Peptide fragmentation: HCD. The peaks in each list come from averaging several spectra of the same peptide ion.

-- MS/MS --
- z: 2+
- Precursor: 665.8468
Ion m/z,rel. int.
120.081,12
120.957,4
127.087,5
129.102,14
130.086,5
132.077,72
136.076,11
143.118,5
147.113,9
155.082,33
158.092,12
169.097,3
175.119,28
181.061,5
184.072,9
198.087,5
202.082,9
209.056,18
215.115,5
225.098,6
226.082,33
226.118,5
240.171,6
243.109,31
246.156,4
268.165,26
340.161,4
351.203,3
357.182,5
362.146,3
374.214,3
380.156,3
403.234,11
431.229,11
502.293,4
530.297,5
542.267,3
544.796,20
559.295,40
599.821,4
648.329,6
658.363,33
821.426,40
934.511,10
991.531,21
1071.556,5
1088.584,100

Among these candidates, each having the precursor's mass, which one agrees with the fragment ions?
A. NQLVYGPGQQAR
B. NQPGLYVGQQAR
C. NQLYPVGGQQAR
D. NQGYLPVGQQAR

B, which is NQPGLYVGQQAR. Matches among the b and y ions: 8 for A, 12 for B, 7 for C and 8 for D.

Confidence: 99%
Matched peaks: {"internal-PG-CO": 127.087, "immonium Y": 136.076, "internal-PG": 155.082, "y1-NH3": 158.092, "y1": 175.119, "a2": 215.115, "b2-H2O": 225.098, "b2-NH3": 226.082, "internal-QP": 226.118, "b2": 243.109, "y2": 246.156, "internal-PGL": 268.165, "b3": 340.161, "y3": 374.214, "b4-NH3": 380.156, "internal-PGLY": 431.229, "internal-PGLYV": 530.297, "y5-NH3": 542.267, "y10++": 544.796, "y5": 559.295, "y6": 658.363, "y7": 821.426, "y8": 934.511, "y9": 991.531, "y10-NH3": 1071.556, "y10": 1088.584}